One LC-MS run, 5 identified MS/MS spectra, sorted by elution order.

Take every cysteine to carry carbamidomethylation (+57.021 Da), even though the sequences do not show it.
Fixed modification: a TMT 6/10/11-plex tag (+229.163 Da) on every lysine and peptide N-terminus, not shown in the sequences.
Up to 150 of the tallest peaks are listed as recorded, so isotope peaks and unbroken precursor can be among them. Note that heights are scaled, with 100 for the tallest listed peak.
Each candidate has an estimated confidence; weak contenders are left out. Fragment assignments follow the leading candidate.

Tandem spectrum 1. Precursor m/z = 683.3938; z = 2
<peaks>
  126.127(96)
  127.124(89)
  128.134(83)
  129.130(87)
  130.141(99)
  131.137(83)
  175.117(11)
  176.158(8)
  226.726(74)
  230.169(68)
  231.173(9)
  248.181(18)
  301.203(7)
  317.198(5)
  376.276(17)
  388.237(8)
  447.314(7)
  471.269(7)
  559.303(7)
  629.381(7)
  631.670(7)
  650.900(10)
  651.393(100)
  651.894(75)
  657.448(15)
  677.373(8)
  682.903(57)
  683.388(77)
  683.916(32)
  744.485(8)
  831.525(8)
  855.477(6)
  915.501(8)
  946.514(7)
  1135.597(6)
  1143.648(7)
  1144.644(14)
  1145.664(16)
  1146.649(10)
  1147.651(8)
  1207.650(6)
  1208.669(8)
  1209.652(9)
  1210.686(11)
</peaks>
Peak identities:
| m/z | ion |
|---|---|
| 376.28 | y1 +K |
| 447.31 | y2 +A |
| 657.45 | y4 +PL |
| 744.49 | y5 +S |
| 831.53 | y6 +S |
| 317.20 | b1 +S |
| 388.24 | b2 +A |
| 855.48 | b7-64 |
| 651.39 | p-64^2 |
| 683.39 | p^2 |
| 230.17 | intact tag |
| 126.13 | tag reporter |
| 127.12 | tag reporter |
| 128.13 | tag reporter |
| 129.13 | tag reporter |
| 130.14 | tag reporter |
| 131.14 | tag reporter |
| 231.17 | intact tag isotope |
| 651.89 | p-64^2 isotope |
Peptide: SAM[Oxidation]SSPLAK, high

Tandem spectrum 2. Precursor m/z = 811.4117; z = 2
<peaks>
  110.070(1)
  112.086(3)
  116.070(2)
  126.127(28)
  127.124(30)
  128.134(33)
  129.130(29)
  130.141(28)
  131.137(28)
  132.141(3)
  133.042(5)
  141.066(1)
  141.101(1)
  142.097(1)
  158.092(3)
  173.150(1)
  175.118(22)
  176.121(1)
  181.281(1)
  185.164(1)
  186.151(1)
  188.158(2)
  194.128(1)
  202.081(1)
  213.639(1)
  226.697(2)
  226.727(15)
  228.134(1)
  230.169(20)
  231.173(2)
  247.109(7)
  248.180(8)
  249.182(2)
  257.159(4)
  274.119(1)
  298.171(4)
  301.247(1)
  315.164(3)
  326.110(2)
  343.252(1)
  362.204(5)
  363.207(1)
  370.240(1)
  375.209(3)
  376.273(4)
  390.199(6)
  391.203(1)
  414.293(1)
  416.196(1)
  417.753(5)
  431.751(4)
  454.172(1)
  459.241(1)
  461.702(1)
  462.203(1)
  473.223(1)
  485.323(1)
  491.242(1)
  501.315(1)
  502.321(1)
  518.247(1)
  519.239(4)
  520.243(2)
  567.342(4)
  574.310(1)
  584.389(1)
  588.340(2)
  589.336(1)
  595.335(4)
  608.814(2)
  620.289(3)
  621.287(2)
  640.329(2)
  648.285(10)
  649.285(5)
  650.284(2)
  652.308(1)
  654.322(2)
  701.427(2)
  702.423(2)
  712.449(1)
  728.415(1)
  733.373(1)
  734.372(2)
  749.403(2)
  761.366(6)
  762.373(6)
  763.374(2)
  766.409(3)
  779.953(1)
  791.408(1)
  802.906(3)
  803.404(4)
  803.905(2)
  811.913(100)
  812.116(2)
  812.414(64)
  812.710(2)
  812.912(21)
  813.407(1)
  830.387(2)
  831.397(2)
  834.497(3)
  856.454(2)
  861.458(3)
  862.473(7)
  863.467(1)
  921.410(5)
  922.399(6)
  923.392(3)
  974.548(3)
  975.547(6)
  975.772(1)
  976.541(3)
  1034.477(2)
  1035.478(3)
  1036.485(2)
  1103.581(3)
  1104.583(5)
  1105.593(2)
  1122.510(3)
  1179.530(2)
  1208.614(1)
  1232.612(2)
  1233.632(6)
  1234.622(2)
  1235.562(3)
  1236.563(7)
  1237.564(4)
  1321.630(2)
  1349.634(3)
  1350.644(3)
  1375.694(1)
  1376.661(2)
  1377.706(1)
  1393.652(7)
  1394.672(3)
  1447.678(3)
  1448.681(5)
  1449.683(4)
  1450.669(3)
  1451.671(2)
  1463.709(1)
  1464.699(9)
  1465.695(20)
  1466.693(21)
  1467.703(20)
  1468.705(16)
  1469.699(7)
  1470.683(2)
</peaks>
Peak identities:
| m/z | ion |
|---|---|
| 175.12 | y1 +R |
| 501.32 | y5 |
| 588.34 | y6 +S |
| 701.43 | y7 +L |
| 861.46 | y8 +C |
| 974.55 | y9 +I |
| 1103.58 | y10 +E |
| 1232.61 | y11 +E |
| 390.20 | b1 +C |
| 519.24 | b2 +E |
| 648.29 | b3 +E |
| 761.37 | b4 +I |
| 921.41 | b5 +C |
| 1034.48 | b6 +L |
| 1235.56 | b9 +SGG |
| 1447.68 | b11 +LV |
| 158.09 | y1-17 |
| 257.16 | y2-17 |
| 370.24 | y3-17 |
| 362.20 | a1 |
| 491.24 | a2 |
| 620.29 | a3 |
| 733.37 | a4 |
| 802.91 | p-17^2 |
| 202.08 | internal-SGG |
| 228.13 | internal-GGL |
| 315.16 | internal-LSGG |
| 112.09 | immonium R-17 |
| 133.04 | immonium C(cam) |
| 230.17 | intact tag |
| 126.13 | tag reporter |
| 127.12 | tag reporter |
| 128.13 | tag reporter |
| 129.13 | tag reporter |
| 130.14 | tag reporter |
| 131.14 | tag reporter |
| 132.14 | tag reporter isotope |
| 176.12 | y1 isotope |
| 231.17 | intact tag isotope |
| 363.21 | a1 isotope |
| 391.20 | b1 isotope |
| 520.24 | b2 isotope |
| 589.34 | y6 isotope |
| 621.29 | a3 isotope |
| 649.29 | b3 isotope |
| 650.28 | b3 2nd isotope |
| 803.40 | p-17^2 isotope |
| 803.91 | p-17^2 2nd isotope |
| 922.40 | b5 isotope |
| 923.39 | b5 2nd isotope |
| 1448.68 | b11 isotope |
| 1449.68 | b11 2nd isotope |
| 1450.67 | b11 3rd isotope |
Peptide: CEEICLSGGLVR, very high

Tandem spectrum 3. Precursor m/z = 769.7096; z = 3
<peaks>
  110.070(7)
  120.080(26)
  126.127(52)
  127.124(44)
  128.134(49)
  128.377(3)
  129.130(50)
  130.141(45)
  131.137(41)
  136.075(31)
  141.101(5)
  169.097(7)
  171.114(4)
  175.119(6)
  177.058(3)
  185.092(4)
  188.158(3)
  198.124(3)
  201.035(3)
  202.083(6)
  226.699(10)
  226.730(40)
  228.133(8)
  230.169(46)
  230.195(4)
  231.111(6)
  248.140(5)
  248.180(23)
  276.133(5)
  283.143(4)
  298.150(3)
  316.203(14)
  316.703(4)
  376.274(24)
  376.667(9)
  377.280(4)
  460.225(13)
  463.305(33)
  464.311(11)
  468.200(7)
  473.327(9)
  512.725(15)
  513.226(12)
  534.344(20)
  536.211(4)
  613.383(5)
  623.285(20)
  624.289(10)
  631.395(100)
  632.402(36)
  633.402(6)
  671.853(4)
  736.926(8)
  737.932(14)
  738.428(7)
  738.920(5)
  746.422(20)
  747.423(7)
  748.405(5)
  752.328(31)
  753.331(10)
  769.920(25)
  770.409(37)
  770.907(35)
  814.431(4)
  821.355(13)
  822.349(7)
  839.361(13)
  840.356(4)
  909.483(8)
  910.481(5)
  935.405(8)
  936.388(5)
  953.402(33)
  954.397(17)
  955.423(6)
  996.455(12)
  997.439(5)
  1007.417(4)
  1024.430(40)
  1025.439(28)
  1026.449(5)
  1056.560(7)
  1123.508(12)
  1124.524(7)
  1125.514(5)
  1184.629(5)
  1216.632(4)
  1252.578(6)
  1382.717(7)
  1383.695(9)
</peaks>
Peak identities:
| m/z | ion |
|---|---|
| 376.27 | y1 +K |
| 463.31 | y2 +S |
| 534.34 | y3 +A |
| 631.40 | y4 +P |
| 316.20 | y4^2 |
| 746.42 | y5 +D |
| 909.48 | y6 +Y |
| 1056.56 | y7 +F |
| 460.23 | b2 +DD |
| 623.29 | b3 +Y |
| 752.33 | b4 +E |
| 839.36 | b5 +S |
| 953.40 | b6 +N |
| 1024.43 | b7 +A |
| 1123.51 | b8 +V |
| 613.38 | y4-18 |
| 821.36 | b5-18 |
| 1007.42 | b7-17 |
| 996.46 | a7 |
| 141.10 | internal-PA-28 |
| 169.10 | internal-PA |
| 171.11 | internal-AV |
| 202.08 | internal-SN |
| 228.13 | internal-VQ |
| 248.14 | internal-QF-28 |
| 276.13 | internal-QF |
| 120.08 | immonium F |
| 136.08 | immonium Y |
| 230.17 | intact tag |
| 126.13 | tag reporter |
| 127.12 | tag reporter |
| 128.13 | tag reporter |
| 129.13 | tag reporter |
| 130.14 | tag reporter |
| 131.14 | tag reporter |
| 316.70 | y4^2 isotope |
| 377.28 | y1 isotope |
| 464.31 | y2 isotope |
| 624.29 | b3 isotope |
| 632.40 | y4 isotope |
| 633.40 | y4 2nd isotope |
| 747.42 | y5 isotope |
| 753.33 | b4 isotope |
| 822.35 | b5-18 isotope |
| 840.36 | b5 isotope |
| 910.48 | y6 isotope |
| 954.40 | b6 isotope |
| 1025.44 | b7 isotope |
| 1026.45 | b7 2nd isotope |
| 1124.52 | b8 isotope |
| 1125.51 | b8 2nd isotope |
Peptide: DDYESNAVQFYDPASK, very high

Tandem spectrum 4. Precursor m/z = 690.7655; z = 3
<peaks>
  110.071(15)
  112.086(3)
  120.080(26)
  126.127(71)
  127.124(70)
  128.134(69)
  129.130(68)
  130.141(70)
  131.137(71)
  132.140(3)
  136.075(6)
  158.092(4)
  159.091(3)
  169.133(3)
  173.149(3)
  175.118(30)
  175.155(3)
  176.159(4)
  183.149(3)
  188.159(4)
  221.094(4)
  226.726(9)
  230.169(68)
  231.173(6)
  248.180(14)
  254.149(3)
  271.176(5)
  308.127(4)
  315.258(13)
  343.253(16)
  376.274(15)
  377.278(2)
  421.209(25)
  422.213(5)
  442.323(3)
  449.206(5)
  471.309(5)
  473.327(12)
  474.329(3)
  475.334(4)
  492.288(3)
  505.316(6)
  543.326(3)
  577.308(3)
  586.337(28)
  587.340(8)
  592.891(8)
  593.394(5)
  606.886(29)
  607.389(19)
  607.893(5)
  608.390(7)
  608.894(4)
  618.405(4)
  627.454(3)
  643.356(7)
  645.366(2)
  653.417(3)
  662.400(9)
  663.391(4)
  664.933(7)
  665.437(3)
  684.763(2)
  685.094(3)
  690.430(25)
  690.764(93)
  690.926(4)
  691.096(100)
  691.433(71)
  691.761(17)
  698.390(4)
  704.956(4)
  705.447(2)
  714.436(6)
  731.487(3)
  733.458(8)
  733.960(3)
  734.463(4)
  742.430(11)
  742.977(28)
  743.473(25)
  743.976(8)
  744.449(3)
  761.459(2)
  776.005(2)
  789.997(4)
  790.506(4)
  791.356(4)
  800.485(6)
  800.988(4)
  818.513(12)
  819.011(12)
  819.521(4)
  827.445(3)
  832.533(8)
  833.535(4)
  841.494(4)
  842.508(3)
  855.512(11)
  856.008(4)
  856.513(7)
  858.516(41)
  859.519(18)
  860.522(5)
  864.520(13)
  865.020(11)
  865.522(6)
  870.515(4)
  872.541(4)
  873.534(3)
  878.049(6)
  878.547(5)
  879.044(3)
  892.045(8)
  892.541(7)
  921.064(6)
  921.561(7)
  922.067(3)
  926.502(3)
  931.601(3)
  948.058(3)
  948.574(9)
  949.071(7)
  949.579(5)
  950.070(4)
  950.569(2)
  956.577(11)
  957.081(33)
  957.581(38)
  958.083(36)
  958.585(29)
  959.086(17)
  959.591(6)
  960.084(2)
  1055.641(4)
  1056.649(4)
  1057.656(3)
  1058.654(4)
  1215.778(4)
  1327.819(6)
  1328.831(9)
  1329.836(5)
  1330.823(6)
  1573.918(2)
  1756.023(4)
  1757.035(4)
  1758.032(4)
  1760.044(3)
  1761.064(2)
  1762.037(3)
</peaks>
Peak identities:
| m/z | ion |
|---|---|
| 175.12 | y1 +R |
| 492.29 | y4 +GFI |
| 662.40 | y6 +GL |
| 761.46 | y7 +V |
| 858.52 | y8 +P |
| 1215.78 | y9 +K |
| 1328.83 | y10 +L |
| 664.93 | y10^2 |
| 742.98 | y12^2 +GV |
| 800.49 | y13^2 +D |
| 864.52 | y14^2 +Q |
| 343.25 | b1 +I |
| 471.31 | b2 +Q |
| 586.34 | b3 +D |
| 643.36 | b4 +G |
| 742.43 | b5 +V |
| 855.51 | b6 +L |
| 606.89 | b7^2 +K |
| 704.96 | b9^2 +PV |
| 733.46 | b10^2 +G |
| 790.00 | b11^2 +L |
| 818.51 | b12^2 +G |
| 892.05 | b13^2 +F |
| 948.57 | b14^2 +I |
| 158.09 | y1-17 |
| 271.18 | y2-17 |
| 645.37 | y6-17 |
| 744.45 | y7-17 |
| 841.49 | y8-17 |
| 315.26 | a1 |
| 714.44 | a5 |
| 684.76 | p-18^3 |
| 690.76 | p^3 |
| 254.15 | internal-PVG |
| 112.09 | immonium R-17 |
| 120.08 | immonium F |
| 230.17 | intact tag |
| 126.13 | tag reporter |
| 127.12 | tag reporter |
| 128.13 | tag reporter |
| 129.13 | tag reporter |
| 130.14 | tag reporter |
| 131.14 | tag reporter |
| 132.14 | tag reporter isotope |
| 231.17 | intact tag isotope |
| 587.34 | b3 isotope |
| 607.39 | b7^2 isotope |
| 607.89 | b7^2 2nd isotope |
| 608.39 | b7^2 3rd isotope |
| 665.44 | y10^2 isotope |
| 685.09 | p-18^3 isotope |
| 691.10 | p^3 isotope |
| 691.43 | p^3 2nd isotope |
| 691.76 | p^3 3rd isotope |
| 705.45 | b9^2 isotope |
| 733.96 | b10^2 isotope |
| 734.46 | b10^2 2nd isotope |
| 743.47 | y12^2 isotope |
| 743.98 | y12^2 2nd isotope |
| 790.51 | b11^2 isotope |
| 800.99 | y13^2 isotope |
| 819.01 | b12^2 isotope |
| 819.52 | b12^2 2nd isotope |
| 842.51 | y8-17 isotope |
| 856.51 | b6 isotope |
| 859.52 | y8 isotope |
| 860.52 | y8 2nd isotope |
| 865.02 | y14^2 isotope |
| 865.52 | y14^2 2nd isotope |
| 892.54 | b13^2 isotope |
| 949.07 | b14^2 isotope |
| 949.58 | b14^2 2nd isotope |
| 950.07 | b14^2 3rd isotope |
| 1329.84 | y10 isotope |
| 1330.82 | y10 2nd isotope |
Peptide: IQDGVLKPVGLGFIR, high; or IQDGVLKPVGLGFLR, very low

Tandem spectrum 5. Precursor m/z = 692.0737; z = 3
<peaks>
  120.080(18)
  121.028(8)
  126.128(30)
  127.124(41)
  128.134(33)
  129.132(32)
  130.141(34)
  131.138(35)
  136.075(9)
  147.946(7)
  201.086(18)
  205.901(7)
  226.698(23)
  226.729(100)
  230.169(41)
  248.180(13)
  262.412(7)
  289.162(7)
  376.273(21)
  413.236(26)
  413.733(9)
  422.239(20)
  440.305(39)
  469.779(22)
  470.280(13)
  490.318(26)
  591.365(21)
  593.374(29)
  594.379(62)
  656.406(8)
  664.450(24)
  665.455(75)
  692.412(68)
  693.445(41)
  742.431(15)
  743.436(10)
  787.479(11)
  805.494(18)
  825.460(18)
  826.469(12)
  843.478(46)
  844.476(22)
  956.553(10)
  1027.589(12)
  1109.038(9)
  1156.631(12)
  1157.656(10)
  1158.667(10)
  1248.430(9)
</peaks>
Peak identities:
| m/z | ion |
|---|---|
| 376.27 | y1 +K |
| 490.32 | y2 +N |
| 591.37 | y3 +T |
| 805.49 | y5 +LT |
| 742.43 | b5 |
| 843.48 | b6 +T |
| 956.55 | b7 +I |
| 1027.59 | b8 +A |
| 1156.63 | b9 +E |
| 787.48 | y5-18 |
| 825.46 | b6-18 |
| 230.17 | intact tag |
| 126.13 | tag reporter |
| 127.12 | tag reporter |
| 128.13 | tag reporter |
| 129.13 | tag reporter |
| 130.14 | tag reporter |
| 131.14 | tag reporter |
| 743.44 | b5 isotope |
| 826.47 | b6-18 isotope |
| 844.48 | b6 isotope |
Peptide: VLGNETIAELLTTNK, very high

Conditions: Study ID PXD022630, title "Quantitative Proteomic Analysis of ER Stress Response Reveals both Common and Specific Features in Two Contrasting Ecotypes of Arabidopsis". Sample origin: Arabidopsis thaliana. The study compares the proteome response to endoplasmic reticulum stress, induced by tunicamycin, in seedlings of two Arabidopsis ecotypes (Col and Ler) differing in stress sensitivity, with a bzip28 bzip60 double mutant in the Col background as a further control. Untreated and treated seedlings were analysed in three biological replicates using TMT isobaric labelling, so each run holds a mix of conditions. Sample conditions: material: whole seedlings. The digest was prepared with trypsin. The peptide ions were fragmented by HCD; the mass spectrometer was Q Exactive.